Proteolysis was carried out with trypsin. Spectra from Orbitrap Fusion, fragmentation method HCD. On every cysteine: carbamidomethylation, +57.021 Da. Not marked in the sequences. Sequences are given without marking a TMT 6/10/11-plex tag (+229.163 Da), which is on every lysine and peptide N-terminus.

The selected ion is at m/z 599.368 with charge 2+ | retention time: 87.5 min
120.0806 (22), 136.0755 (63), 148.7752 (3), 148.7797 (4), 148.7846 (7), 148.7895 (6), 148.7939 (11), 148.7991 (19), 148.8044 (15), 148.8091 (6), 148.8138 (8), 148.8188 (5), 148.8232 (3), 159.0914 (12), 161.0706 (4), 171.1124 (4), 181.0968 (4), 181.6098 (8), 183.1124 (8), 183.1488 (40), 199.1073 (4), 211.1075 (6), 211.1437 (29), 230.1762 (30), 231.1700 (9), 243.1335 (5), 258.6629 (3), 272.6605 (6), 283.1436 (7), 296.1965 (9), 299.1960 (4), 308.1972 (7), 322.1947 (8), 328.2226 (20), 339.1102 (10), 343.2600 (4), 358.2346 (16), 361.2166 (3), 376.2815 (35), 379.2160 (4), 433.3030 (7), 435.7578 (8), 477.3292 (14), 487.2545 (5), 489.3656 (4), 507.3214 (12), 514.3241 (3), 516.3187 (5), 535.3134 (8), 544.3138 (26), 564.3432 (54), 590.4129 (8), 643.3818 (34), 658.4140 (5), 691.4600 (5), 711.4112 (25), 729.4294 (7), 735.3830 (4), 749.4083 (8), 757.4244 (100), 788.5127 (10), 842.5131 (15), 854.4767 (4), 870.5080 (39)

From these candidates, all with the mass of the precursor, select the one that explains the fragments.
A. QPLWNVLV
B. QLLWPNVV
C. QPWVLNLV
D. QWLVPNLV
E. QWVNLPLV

E
Count of matched b and y ions: 2 for A, 1 for B, 2 for C, 3 for D and 7 for E.

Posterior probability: 98%
Ion assignments: 159.0914 immonium W, 231.1700 y2, 328.2226 y3, 358.2346 b1, 516.3187 a2, 544.3138 b2, 643.3818 b3, 729.4294 a4, 757.4244 b4, 842.5131 a5, 870.5080 b5